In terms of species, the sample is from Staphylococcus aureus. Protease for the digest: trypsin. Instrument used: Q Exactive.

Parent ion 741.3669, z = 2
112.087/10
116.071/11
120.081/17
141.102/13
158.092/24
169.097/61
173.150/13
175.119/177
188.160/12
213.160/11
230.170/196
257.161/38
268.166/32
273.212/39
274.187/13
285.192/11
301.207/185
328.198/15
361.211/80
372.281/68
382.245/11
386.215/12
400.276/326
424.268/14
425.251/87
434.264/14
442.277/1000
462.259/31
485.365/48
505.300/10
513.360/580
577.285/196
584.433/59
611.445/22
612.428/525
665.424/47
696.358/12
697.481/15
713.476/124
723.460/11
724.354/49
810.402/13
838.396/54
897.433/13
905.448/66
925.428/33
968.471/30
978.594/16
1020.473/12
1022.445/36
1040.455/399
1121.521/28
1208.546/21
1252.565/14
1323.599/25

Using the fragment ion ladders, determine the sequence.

Precursor m/z 741.3669, charge 2+, neutral mass 1480.719 Da.

The y-ion series, read from the C-terminus, with a start of 19.018 (water plus a proton):
y1 175.119: +156.101 = R
y2 274.187: +99.068 = V
y4 442.277: +168.090 = a gap (could be A + P, in either order)
y(n) 905.448: +463.171 = a stretch that the mass alone does not identify
y(n) 1020.473: +115.025 = D
y(n) 1121.521: +101.048 = T
End of the y ladder to MH+: 360.21 = M with the terminal +229.16

From a start of one proton (1.007), the b ions read from the N-terminal end:
b1 361.211: +360.204 = M with the terminal +229.16
b2 462.259: +101.048 = T
b3 577.285: +115.026 = D
b4 724.354: +147.069 = F
b5 838.396: +114.042 = N
b6 925.428: +87.032 = S
b7 1040.455: +115.027 = D
b9 1208.546: +168.091 = a gap (could be A + P, in either order)
Mass difference, last b ion to MH+ minus H2O: 255.17 = a gap (could be R + V, in either order)

What the steps support is (tmt)-MTDFNSD{168.091}VR; they leave the rest open.

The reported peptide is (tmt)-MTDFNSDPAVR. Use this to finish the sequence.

The gap of 168.091 is PA, calculated 168.090.
The whole peptide comes to 1480.718 Da, against 1480.719 measured.

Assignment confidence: almost certain
Peak annotations: y1 +R at 175.119; y2 +V at 274.187; y4 +PA at 442.277; y8 at 905.448; y9 +D at 1020.473; y10 +T at 1121.521; b1 +(tmt)-M at 361.211; b2 +T at 462.259; b3 +D at 577.285; b4 +F at 724.354; b5 +N at 838.396; b6 +S at 925.428; b7 +D at 1040.455; b9 +PA at 1208.546; y1-NH3 at 158.092; y2-NH3 at 257.161; y3-NH3 at 328.198; y4-H2O at 424.268; y4-NH3 at 425.251; b7-H2O at 1022.445; a2 at 434.264; a4 at 696.358; a5 at 810.402; a6 at 897.433; internal-PA-CO at 141.102; internal-PA at 169.097; internal-PAV at 268.166; immonium R-NH3 at 112.087; immonium F at 120.081; intact tag at 230.170